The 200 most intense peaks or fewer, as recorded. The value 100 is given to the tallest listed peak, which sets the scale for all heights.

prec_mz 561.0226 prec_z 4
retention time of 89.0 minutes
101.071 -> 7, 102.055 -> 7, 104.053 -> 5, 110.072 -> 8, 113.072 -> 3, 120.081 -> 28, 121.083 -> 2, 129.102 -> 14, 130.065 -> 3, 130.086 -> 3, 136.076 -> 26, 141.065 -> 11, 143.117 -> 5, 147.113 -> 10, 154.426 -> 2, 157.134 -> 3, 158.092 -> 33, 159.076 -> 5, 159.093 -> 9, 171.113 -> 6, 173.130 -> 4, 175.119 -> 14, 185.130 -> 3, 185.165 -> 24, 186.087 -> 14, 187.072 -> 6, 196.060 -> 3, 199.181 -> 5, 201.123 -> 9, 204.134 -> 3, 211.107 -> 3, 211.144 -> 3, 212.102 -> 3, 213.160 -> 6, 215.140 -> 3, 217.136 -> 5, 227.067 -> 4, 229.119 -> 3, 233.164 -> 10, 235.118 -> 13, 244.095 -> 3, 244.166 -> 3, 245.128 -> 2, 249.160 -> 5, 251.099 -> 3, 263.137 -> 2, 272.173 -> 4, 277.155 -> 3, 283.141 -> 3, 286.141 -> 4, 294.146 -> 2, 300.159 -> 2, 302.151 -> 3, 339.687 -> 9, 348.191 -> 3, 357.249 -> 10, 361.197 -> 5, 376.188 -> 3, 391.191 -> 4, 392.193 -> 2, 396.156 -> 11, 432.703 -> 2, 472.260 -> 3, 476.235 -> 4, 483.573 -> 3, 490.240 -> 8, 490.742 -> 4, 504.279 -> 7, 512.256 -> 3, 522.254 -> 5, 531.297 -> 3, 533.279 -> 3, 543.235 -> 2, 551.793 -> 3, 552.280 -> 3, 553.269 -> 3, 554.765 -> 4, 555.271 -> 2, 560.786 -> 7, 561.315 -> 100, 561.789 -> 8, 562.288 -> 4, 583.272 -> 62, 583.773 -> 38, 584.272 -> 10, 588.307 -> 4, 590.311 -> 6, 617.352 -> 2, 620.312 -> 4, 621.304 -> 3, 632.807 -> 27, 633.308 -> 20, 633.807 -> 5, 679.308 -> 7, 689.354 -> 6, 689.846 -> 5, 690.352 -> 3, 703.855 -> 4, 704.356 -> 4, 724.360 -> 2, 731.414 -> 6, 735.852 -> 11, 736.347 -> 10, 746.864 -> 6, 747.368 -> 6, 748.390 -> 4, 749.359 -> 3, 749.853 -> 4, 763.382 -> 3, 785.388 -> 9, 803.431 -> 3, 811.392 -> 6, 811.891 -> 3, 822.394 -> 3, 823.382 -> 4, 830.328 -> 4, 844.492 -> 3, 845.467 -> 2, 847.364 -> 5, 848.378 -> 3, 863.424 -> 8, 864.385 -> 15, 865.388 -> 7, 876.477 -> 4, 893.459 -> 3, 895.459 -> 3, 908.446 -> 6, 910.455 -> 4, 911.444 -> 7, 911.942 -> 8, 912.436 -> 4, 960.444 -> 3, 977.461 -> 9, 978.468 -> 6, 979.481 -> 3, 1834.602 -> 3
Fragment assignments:
- 583.272: y9++
- 583.773: y9++ M+1
- 158.092: a2+
- 632.807: y10++
- 136.076: Y immonium
- 633.308: y10++ M+1
- 864.385: b8+
- 186.087: b2+
- 175.119: y1+
- 584.272: y9++ M+2
- 159.093: W immonium
- 977.461: b9+
- 339.687: y5++
- 490.240: y7++
- 110.072: H immonium
- 911.942: y15++ M+1
- 679.308: int PHTVED
- 102.055: E immonium
- 865.388: b8+ M+1
- 911.444: y15++
- 811.392: y13++
- 747.368: y12++ M+1
- 689.354: y11++
- 978.468: b9+ M+1
- 746.864: y12++
- 633.807: y10++ M+2
- 847.364: b8-NH3+
- 554.765: y8++
- 286.141: int VGE
- 490.742: y7++ M+1
- 620.312: b6+
- 749.359: b7+
- 283.141: b3+
- 960.444: b9-NH3+
- 811.891: y13++ M+1
- 302.151: b6-NH3++
- 555.271: int WDRP
- 245.128: y2-NH3+
- 432.703: b8++
Top hit: NAPHTVEDLVGEWDRPYSR, probability 99%
PTMs: none
Precursor error: +0.1 ppm
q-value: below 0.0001
Observed mass: 2240.061 Da

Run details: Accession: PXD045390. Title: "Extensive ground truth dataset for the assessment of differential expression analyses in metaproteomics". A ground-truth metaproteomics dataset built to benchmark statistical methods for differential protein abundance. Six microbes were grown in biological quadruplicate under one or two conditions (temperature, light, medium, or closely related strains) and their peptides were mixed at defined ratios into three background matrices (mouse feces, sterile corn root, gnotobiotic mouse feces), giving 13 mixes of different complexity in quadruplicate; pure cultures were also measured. Digestion was done with trypsin. For these measurements the instrument was Orbitrap Exploris 480 and fragmentation was done by HCD.